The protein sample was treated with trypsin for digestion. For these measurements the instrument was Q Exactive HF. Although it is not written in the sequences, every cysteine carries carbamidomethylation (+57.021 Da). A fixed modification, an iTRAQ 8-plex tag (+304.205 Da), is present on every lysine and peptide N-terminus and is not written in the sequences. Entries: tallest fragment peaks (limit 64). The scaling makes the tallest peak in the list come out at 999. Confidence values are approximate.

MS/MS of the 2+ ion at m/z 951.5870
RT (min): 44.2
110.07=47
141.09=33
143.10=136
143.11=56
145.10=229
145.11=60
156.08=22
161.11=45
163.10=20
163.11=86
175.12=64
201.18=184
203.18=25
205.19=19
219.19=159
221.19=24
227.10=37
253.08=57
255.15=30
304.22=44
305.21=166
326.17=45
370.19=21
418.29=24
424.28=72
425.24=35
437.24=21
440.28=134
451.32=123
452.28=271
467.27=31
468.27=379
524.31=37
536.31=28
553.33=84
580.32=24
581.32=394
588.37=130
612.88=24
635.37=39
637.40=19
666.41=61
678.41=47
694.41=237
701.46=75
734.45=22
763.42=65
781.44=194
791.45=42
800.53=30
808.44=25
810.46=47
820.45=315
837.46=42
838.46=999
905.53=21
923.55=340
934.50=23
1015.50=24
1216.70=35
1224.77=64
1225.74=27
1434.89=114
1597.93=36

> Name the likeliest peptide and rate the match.
YPLPEVVVIHK (confidence 0.99)

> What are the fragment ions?
110.07 [Imm-H] | 305.21 [intact tag] | 440.28 [a1] | 451.32 [y1] | 468.27 [b1] | 588.37 [y2] | 612.88 [y8++] | 678.41 [b3] | 701.46 [y3] | 800.53 [y4] | 1224.77 [y8] | 1434.89 [y10]

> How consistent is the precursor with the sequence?
Calculation gives m/z 951.5873, hence an error of -0.3 ppm.